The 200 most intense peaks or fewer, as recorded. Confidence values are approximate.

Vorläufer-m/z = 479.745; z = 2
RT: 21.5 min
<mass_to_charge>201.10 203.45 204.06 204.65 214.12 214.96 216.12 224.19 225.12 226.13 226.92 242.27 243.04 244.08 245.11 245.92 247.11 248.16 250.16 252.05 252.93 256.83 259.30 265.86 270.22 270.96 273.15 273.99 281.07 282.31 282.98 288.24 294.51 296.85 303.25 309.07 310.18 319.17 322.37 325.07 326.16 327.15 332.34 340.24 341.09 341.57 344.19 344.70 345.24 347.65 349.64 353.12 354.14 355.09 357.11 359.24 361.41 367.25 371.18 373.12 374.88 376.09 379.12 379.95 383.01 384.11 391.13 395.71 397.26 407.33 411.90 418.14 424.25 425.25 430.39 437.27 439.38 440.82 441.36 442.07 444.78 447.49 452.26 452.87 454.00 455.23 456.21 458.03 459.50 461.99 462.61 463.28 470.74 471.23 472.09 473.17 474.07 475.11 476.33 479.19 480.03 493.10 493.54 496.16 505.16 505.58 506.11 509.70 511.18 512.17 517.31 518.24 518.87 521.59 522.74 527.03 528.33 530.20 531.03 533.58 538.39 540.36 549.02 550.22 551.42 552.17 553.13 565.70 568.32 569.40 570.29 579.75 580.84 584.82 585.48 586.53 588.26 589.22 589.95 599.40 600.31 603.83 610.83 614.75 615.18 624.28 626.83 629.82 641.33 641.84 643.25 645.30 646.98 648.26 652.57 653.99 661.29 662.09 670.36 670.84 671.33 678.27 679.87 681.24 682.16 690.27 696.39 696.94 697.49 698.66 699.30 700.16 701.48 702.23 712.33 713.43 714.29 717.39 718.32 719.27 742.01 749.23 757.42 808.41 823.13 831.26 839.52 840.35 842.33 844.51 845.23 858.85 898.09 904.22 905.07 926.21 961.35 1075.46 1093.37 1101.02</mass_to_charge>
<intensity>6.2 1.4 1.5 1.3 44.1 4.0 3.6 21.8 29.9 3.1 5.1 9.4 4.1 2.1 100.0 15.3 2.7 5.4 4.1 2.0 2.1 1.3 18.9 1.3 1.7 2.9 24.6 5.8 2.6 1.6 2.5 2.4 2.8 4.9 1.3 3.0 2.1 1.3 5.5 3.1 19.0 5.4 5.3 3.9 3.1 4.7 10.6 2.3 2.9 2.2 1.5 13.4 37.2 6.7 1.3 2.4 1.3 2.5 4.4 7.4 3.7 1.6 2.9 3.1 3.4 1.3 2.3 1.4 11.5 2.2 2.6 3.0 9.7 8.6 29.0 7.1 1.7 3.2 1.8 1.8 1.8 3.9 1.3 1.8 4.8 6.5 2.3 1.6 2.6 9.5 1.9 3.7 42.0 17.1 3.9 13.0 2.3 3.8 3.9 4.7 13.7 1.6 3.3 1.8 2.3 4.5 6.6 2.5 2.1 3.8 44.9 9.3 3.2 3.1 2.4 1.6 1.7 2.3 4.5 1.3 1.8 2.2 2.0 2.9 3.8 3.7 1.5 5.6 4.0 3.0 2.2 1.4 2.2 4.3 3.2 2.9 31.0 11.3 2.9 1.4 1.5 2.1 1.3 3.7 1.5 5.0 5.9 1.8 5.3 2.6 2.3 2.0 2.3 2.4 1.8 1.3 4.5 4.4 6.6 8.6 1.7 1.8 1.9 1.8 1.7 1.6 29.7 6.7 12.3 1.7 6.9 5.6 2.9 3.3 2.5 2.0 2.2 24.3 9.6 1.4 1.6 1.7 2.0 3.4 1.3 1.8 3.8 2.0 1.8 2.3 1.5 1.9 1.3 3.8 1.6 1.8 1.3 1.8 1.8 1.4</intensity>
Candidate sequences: {"QLEASGKPE": "confident"}
Modifications: none | Molecular formula: C40H67N11O16 | Calculated mass: 957.4767 Da | Intensity explained: 45% | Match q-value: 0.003 | Precursor neutral mass: 957.475 Da | Cleavage: one end was not made by the enzyme | Order taken from the database: Q1-L2, G6-K7, P8-E9
Assignments:
245.11,y_2
430.39,y_4
517.31,y_5
259.30,y_5 2+
588.26,y_6
717.39,y_7
242.27,b_2
371.18,b_3
224.19,b_2-H2O
225.12,b_2-NH3
353.12,b_3-H2O
354.14,b_3-NH3
424.25,b_4-H2O
568.32,b_6-H2O
696.39,b_7-H2O
214.12,a_2
470.74,precursor-H2O 2+
355.09,b_3-NH3 iso1
518.24,y_5 iso1
589.22,y_6 iso1
718.32,y_7 iso1

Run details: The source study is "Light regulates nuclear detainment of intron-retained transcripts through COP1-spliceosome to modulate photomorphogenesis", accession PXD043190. Sampled organism(s): Arabidopsis thaliana. The digesting enzyme was trypsin. The instrument was Orbitrap Fusion, and the fragmentation method was HCD. Expect fragment mass errors of up to 0.5 m/z.